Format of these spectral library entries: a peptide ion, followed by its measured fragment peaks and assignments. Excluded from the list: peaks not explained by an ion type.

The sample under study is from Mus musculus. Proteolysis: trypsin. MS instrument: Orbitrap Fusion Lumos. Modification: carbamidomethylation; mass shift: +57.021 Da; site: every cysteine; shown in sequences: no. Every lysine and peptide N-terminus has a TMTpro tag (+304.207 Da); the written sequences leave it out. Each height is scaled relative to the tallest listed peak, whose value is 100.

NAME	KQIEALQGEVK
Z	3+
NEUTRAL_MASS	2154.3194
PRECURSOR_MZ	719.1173
Mass,Relative intensity,Annotation
305.216,45,intact tag
433.294,25,b2 2+
451.322,100,y1
550.388,31,y2
554.356,61,b4 2+
589.876,62,b5 2+
646.421,26,b6 2+
679.428,14,y3
710.457,25,b7 2+
736.454,57,y4
803.481,18,b9 2+
847.489,16,y5-NH3
864.522,21,y5
977.610,14,y6
1107.717,15,b4
1178.730,13,b5
$$$$
Assignment confidence: almost certain